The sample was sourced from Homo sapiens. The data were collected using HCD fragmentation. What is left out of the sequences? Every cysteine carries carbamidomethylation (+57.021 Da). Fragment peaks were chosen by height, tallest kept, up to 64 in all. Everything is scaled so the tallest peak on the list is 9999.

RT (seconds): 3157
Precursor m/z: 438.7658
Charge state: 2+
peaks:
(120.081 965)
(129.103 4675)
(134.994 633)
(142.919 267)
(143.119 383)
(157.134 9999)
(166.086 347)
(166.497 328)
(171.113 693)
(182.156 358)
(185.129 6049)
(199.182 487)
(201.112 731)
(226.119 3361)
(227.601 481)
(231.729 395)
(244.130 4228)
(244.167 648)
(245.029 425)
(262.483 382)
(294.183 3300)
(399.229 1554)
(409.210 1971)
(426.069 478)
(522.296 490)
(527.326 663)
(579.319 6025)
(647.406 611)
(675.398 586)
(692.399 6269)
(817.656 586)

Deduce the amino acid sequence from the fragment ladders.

Precursor neutral mass is 875.517 Da (m/z 438.7658, charge state 2+).

Stepping through the y ions from the C-terminus, beginning from water plus a proton (19.018):
y1 166.086: +147.068 = F
y2 294.183: +128.097 = K
y3 409.210: +115.027 = D
y4 522.296: +113.086 = L/I
y5 579.319: +57.023 = G
y6 692.399: +113.080 = L/I
The last y ion falls 184.13 short of MH+, which corresponds to a gap that fits A + L/I (order open)

These singly charged ions give only part of the sequence: (184.13 Da)LGLDKF. Each L may be isoleucine.

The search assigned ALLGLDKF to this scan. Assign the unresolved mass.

184.13 = AL (calculated 184.121)
Total: 875.512 Da calculated, 875.517 Da from the precursor.

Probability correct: 0.99
Fragment assignments: imm(F) 120.081; int(LG-CO) 143.119; a2 157.134; y1 166.086; int(LG) 171.113; b2 185.129; int(DK) 244.130; y2 294.183; int(LGLD) 399.229; y3 409.210; y4 522.296; y5 579.319; y6 692.399